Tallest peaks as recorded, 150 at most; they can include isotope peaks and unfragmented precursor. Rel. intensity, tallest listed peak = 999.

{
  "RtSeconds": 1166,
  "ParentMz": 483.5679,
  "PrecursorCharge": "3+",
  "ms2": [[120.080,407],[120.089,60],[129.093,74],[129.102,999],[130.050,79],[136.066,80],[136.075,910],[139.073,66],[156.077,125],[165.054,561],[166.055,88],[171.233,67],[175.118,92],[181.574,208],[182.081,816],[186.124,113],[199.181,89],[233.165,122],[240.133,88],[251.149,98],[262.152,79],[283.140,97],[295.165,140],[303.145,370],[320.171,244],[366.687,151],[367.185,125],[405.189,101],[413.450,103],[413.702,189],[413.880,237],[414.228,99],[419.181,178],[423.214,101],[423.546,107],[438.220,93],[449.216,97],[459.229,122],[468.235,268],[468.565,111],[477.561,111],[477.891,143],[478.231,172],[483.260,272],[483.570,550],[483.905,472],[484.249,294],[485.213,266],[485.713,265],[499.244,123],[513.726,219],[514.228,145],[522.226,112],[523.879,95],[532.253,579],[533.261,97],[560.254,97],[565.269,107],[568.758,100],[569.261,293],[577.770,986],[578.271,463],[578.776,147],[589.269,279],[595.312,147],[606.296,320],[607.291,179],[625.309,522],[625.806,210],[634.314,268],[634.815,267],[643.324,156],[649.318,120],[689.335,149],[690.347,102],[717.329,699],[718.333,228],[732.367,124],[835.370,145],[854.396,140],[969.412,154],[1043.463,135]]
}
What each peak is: 182.081 [y(1) +Y] | 295.165 [y(2) +L] | 595.312 [y(5) +DGK] | 732.367 [y(6) +H] | 366.687 [y(6)^2] | 459.229 [y(8)^2 +GQ] | 565.269 [y(10)^2 +PD] | 643.324 [y(11)^2 +R] | 320.171 [b(2) +YR] | 532.253 [b(4) +PD] | 589.269 [b(5) +G] | 717.329 [b(6) +Q] | 854.396 [b(7) +H] | 969.412 [b(8) +D] | 485.213 [b(8)^2] | 513.726 [b(9)^2 +G] | 577.770 [b(10)^2 +K] | 634.314 [b(11)^2 +L] | 303.145 [b(2)-NH3] | 419.181 [b(7)-NH3^2] | 568.758 [b(10)-H2O^2] | 569.261 [b(10)-NH3^2] | 625.309 [b(11)-H2O^2] | 689.335 [a(6)] | 477.561 [p-H2O^3] | 477.891 [p-NH3^3] | 483.570 [p^3] | 186.124 [internal GK] | 136.075 [immonium Y] | 367.185 [y(6)^2 isotope] | 483.905 [p^3 isotope] | 485.713 [b(8)^2 isotope] | 514.228 [b(9)^2 isotope] | 533.261 [b(4) isotope] | 578.271 [b(10)^2 isotope] | 578.776 [b(10)^2 2nd isotope] | 625.806 [b(11)-H2O^2 isotope] | 634.815 [b(11)^2 isotope] | 718.333 [b(6) isotope]
Ranking:
  YRPDGQHDGKLY (firm, 99%)
Monoisotopic mass: 1447.6844 Da | Share of listed intensity explained: 62% | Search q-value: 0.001 | Protein match: Contactin-1 (CNTN1, Q12860) | Protein positions: 944-955 | Taxon: Homo sapiens | Precursor neutral mass: 1447.682 Da | Order taken from the database: P3-D4

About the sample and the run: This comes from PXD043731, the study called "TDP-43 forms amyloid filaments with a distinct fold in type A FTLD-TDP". Species sampled: Homo sapiens. The proteins were cleaved with chymotrypsin. MS/MS on Orbitrap Eclipse, fragmentation by HCD.